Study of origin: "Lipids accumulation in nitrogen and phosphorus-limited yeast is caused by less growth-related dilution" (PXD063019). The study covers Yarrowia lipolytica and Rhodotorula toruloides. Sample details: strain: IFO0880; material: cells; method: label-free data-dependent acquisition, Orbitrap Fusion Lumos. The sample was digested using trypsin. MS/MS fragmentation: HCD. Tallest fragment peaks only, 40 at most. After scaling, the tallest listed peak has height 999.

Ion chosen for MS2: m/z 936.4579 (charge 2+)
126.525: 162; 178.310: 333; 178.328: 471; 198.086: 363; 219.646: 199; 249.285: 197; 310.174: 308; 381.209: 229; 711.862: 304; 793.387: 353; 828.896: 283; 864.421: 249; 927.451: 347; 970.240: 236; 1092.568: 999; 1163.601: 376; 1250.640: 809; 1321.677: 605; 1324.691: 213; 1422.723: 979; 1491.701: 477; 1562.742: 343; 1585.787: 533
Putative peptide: GSAAYTASAPIRDTEAYK
How sure: 99%
PTMs: none | Molecular formula: C81H126N22O29 | Error: -2.6 ppm | Intensity explained: 78% | Bonds covered: 9 of 17 | Observed mass: 1870.901 Da | Specificity: one end was not made by the enzyme
Marked peaks: 310.174 -> y2, 381.209 -> y3, 1092.568 -> y9, 1163.601 -> y10, 1250.640 -> y11, 1321.677 -> y12, 1422.723 -> y13, 711.862 -> y13^2, 1585.787 -> y14, 793.387 -> y14^2, 864.421 -> y16^2, 1491.701 -> b15, 1562.742 -> b16, 198.086 -> b3-H2O, 927.451 -> precursor-H2O^2